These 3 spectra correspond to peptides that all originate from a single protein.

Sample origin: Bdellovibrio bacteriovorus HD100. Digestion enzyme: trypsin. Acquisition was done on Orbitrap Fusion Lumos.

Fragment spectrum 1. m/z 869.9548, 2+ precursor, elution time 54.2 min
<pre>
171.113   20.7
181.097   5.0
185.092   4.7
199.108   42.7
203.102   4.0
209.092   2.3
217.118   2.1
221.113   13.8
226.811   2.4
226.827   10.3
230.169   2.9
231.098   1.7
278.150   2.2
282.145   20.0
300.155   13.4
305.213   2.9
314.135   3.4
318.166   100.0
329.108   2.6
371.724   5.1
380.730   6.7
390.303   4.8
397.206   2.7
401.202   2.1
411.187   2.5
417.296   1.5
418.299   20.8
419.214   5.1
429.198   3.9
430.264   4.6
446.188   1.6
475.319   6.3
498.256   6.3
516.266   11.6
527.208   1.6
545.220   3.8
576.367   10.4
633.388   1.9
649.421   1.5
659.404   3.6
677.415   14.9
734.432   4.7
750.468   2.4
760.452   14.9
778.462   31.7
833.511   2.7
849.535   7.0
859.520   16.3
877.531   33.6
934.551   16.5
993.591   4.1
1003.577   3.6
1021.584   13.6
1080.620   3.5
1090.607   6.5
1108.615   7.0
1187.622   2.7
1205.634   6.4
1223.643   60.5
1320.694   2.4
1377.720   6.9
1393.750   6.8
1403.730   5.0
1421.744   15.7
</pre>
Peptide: [TMTpro]-LGTTTVGSSDPTPTT
P(correct): 99%
Marked peaks:
| m/z | ion |
|---|---|
| 171.113 | PT-CO internal |
| 181.097 | PT-H2O internal |
| 199.108 | PT internal |
| 203.102 | y2-H2O |
| 221.113 | y2 |
| 300.155 | y3-H2O |
| 305.213 | tag ion |
| 314.135 | DPT internal |
| 318.166 | y3 |
| 390.303 | a1 |
| 397.206 | PTPT internal |
| 401.202 | y4-H2O |
| 411.187 | DPTP internal |
| 418.299 | b1 |
| 419.214 | y4 |
| 475.319 | b2 |
| 498.256 | y5-H2O |
| 516.266 | y5 |
| 576.367 | b3 |
| 649.421 | a4 |
| 659.404 | b4-H2O |
| 677.415 | b4 |
| 750.468 | a5 |
| 760.452 | b5-H2O |
| 778.462 | b5 |
| 849.535 | a6 |
| 859.520 | b6-H2O |
| 877.531 | b6 |
| 934.551 | b7 |
| 993.591 | a8 |
| 1003.577 | b8-H2O |
| 1021.584 | b8 |
| 1080.620 | a9 |
| 1090.607 | b9-H2O |
| 1108.615 | b9 |
| 1205.634 | b10-H2O |
| 1223.643 | b10 |
| 1320.694 | b11 |
| 1393.750 | a12 |
| 1403.730 | b12-H2O |
| 1421.744 | b12 |

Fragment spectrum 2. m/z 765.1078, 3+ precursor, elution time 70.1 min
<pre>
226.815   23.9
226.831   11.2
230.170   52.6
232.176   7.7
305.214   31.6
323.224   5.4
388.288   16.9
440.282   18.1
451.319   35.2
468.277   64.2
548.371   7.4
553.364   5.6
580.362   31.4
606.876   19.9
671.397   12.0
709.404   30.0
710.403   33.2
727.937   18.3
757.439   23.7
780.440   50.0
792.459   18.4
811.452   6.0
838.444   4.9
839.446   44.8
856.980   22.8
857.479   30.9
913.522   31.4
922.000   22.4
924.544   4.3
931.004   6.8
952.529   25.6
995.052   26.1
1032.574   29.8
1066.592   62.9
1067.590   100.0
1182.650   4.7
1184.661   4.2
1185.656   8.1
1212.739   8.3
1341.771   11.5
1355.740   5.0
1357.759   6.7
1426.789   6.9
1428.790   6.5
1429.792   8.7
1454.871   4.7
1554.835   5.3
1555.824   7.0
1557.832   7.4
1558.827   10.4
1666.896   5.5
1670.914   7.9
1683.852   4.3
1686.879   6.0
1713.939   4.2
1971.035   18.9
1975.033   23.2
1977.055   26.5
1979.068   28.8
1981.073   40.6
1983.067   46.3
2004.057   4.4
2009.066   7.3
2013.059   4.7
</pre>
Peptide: [TMTpro]-YIEEIEK[TMTpro]AEEK[TMTpro]
P(correct): 99%
Marked peaks:
| m/z | ion |
|---|---|
| 305.214 | tag ion |
| 440.282 | a1 |
| 451.319 | y1 |
| 468.277 | b1 |
| 553.364 | a2 |
| 580.362 | y2 |
| 606.876 | y5^2 |
| 671.397 | y6^2 |
| 709.404 | y3 |
| 710.403 | b3 |
| 727.937 | y7^2 |
| 757.439 | b7^2 |
| 780.440 | y4 |
| 792.459 | y8^2 |
| 811.452 | a4 |
| 839.446 | b4 |
| 856.980 | y9^2 |
| 857.479 | b9^2 |
| 913.522 | y10^2 |
| 922.000 | b10^2 |
| 952.529 | b5 |
| 1212.739 | y5 |
| 1454.871 | y7 |
| 1713.939 | b9 |

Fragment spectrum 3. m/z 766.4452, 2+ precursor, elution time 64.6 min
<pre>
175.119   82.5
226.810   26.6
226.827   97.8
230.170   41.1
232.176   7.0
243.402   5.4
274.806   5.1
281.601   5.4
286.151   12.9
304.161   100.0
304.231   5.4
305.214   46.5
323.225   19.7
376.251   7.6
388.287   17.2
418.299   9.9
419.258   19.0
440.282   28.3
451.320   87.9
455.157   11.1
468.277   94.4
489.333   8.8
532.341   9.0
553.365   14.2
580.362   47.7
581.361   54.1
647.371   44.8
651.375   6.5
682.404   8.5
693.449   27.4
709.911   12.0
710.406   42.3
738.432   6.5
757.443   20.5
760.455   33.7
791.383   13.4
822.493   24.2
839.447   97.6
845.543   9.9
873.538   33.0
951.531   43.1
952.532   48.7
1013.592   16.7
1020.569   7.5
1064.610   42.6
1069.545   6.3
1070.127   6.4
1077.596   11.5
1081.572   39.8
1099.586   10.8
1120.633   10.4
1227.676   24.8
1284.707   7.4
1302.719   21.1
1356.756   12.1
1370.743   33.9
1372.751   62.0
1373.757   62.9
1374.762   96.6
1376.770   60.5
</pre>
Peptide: [TMTpro]-YIEEIEK[TMTpro]
P(correct): 99%
Marked peaks:
| m/z | ion |
|---|---|
| 305.214 | tag ion |
| 440.282 | a1 |
| 451.320 | y1 |
| 468.277 | b1 |
| 553.365 | a2 |
| 580.362 | y2 |
| 581.361 | b2 |
| 682.404 | a3 |
| 693.449 | y3 |
| 710.406 | b3 |
| 757.443 | prec-H2O^2 |
| 822.493 | y4 |
| 839.447 | b4 |
| 951.531 | y5 |
| 952.532 | b5 |
| 1064.610 | y6 |
| 1081.572 | b6 |

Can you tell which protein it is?
Glycerol-3-phosphate transporter (glpT, Q6ML66).

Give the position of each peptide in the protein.
YIEEIEK (485-491), YIEEIEKAEEK (485-495), LGTTTVGSSDPTPTT (499-513).

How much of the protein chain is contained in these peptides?
Residue count: 26 covered of 513 total (5%).